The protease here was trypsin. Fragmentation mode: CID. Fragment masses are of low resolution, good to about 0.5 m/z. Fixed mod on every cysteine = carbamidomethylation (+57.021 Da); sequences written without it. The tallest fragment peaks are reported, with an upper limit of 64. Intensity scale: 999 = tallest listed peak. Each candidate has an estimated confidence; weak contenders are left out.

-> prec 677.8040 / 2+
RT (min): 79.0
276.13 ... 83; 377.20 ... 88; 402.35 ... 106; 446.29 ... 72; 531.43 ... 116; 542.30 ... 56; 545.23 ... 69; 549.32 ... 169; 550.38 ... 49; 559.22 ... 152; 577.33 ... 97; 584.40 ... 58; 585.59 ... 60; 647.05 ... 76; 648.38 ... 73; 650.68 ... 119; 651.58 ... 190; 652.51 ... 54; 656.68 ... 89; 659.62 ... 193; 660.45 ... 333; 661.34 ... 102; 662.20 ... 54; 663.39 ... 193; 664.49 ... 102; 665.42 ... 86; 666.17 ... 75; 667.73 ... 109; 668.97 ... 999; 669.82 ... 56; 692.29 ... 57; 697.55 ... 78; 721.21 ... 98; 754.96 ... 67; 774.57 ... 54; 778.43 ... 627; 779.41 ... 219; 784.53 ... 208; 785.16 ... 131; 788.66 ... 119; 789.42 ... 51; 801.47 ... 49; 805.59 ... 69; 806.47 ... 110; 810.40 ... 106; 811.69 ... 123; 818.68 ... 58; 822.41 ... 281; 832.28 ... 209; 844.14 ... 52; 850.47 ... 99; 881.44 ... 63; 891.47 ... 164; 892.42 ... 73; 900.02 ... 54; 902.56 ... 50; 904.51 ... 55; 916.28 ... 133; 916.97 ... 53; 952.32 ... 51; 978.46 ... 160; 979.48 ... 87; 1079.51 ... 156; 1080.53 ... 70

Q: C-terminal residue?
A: Arginine, written R.

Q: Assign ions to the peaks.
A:
mz,ion
402.35,y3 +NIR
549.32,y4 +F
663.39,y5 +N
778.43,y6 +D
891.47,y7 +I
978.46,y8 +S
1079.51,y9 +T
276.13,b2 +CD
377.20,b3 +T
577.33,b5 +SI
692.29,b6 +D
559.22,b5-H2O
668.97,precursor-H2O^2
550.38,y4 iso1
664.49,y5 iso1
779.41,y6 iso1
892.42,y7 iso1
979.48,y8 iso1
1080.53,y9 iso1

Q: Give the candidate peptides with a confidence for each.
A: CDTSIDNFNIR - very high